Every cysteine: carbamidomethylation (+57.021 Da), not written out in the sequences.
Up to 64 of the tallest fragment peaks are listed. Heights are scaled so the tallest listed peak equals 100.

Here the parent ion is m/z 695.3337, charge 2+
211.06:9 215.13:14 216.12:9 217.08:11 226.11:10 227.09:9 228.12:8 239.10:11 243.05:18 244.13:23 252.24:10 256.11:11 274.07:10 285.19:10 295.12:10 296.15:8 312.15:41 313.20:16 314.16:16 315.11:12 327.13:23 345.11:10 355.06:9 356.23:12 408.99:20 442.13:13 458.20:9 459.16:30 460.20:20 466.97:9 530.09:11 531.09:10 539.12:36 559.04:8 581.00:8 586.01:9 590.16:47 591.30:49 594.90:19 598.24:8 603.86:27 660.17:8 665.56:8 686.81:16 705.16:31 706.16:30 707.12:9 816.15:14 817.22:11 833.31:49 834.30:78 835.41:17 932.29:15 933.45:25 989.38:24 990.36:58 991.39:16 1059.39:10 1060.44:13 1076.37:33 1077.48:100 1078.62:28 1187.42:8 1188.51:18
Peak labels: y2 +HR = 312.15; y3 +F = 459.16; y4 +M = 590.16; y5 +D = 705.16; y6 +Q = 833.31; y7 +V = 932.29; y8 +G = 989.38; y9 +S = 1076.37; b3 +ALE = 314.16; b5 +SG = 458.20; y2-NH3 = 295.12; y3-NH3 = 442.13; y9-NH3 = 1059.39; y10-H2O = 1187.42; b10-H2O = 1060.44; y9 2+ or b6-H2O = 539.12
Best candidate: ALESGVQDMFHR
Est. probability: 0.99
Formula: C59H92N18O19S
Monoisotopic mass: 1388.6507 Da
Precursor mass error: +1.6 ppm
Bond coverage: 8 of 11
From protein: ComE operon protein 4 (comER, P39696)
Protein's organism: Bacillus subtilis

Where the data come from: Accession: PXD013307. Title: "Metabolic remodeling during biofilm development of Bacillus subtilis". Derived from Bacillus subtilis subsp. subtilis NCIB 3610 = ATCC 6051 = DSM 10. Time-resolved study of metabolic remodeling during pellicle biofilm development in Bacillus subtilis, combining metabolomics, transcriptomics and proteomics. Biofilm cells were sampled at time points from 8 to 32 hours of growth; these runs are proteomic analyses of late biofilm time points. Sample conditions: strain: NCIB 3610; material: pellicle biofilm cells; time: 28 h. The proteins were cleaved with trypsin. The method of fragmentation was HCD. Fragment masses are of low resolution, good to about 0.5 m/z.